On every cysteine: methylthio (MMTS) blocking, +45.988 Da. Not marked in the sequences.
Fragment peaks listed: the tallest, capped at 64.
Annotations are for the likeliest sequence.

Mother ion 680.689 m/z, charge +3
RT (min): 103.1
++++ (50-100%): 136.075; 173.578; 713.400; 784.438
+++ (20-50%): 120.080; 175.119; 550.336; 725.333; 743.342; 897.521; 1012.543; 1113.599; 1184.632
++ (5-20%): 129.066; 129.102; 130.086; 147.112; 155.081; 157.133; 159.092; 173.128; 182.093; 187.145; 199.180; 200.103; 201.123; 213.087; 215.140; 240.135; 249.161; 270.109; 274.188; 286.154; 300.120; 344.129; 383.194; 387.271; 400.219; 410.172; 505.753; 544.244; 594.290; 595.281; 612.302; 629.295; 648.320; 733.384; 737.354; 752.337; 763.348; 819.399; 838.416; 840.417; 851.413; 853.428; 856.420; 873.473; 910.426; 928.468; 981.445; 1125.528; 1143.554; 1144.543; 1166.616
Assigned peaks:
mz,ion
136.075,imm Y
173.128,LS-CO internal
175.119,y1
182.093,b2-H2O
200.103,b2
201.123,LS internal
213.087,PD internal
274.188,y2
300.120,SPD internal
344.129,PDM internal
383.194,b4-NH3
387.271,y3
400.219,b4
550.336,y4
594.290,b6-H2O
595.281,b6-NH3
612.302,b6
629.295,PDMLAT internal
713.400,y5
725.333,b7-H2O
743.342,b7
784.438,y6
838.416,b8-H2O
856.420,b8
897.521,y7
910.426,b9-NH3
1012.543,y8
1113.599,y9
1125.528,b11-H2O
1166.616,y10-H2O
1184.632,y10
Peptide candidates: {"QALSPDMLATDLAYYLVR": "99%"}
Modified residues: none; Matched intensity: 62%; Backbone bonds with an ion: 14 of 17; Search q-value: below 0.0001; Protein: Argininosuccinate lyase (Asl, Q91YI0); Precursor neutral mass: 2039.045 Da; Order not shown by the fragments: Q1-A2, L3-S4, P5-D6

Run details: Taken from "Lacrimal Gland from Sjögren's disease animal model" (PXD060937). Species: Mus musculus. Recorded for this sample: material: lacrimal gland; strain: NOR/LtJ (NOD-derived); health: Sjögren's disease model (dry eye); time: 38 weeks of age; extract: urea lysate, S-Trap tryptic digest. Digestion: trypsin. Tandem mass spectra were obtained on Orbitrap Fusion ETD by means of HCD fragmentation.